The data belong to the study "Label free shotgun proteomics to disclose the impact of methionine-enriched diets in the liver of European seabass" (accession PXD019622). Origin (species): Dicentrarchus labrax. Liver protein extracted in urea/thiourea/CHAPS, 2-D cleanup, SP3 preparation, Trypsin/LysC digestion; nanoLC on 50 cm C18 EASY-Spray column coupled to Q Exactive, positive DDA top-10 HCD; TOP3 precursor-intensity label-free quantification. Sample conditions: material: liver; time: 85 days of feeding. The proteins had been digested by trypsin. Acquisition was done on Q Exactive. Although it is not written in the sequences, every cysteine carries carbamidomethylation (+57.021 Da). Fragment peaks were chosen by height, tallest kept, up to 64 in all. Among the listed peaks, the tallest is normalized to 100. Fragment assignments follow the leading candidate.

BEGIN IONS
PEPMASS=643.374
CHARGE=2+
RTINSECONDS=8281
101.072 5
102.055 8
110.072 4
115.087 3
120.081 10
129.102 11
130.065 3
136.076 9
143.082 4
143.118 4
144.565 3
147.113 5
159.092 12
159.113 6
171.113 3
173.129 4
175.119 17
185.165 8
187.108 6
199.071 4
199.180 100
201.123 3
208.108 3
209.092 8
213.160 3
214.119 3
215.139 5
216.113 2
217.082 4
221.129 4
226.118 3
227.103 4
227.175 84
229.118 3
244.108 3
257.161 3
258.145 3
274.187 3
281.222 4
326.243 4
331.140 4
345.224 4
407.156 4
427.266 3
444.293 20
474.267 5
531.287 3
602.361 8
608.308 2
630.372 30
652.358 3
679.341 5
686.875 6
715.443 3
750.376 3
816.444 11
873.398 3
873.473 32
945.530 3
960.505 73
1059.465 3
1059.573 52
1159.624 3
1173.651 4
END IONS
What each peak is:
175.119	y1
274.187	y2
444.293	y4
630.372	y5
816.444	y6
873.473	y7
960.505	y8
1059.573	y9
227.175	b2
326.243	b3
257.161	y2-17
427.266	y4-17
199.180	a2
143.118	GL-28 internal
159.113	VS-28 internal
171.113	GL internal
185.165	LV-28 internal
187.108	VS internal
213.160	LV internal
216.113	GW-28 internal
244.108	GW internal
331.140	SGW internal
159.092	imm W
Sequence: LLVSGWWGLVR (99%)
Mods: none
Formula: C63H96N16O13
Calculated monoisotopic mass: 1284.7343 Da
Intensity explained: 73%
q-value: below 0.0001
Order not shown by the fragments: G8-L9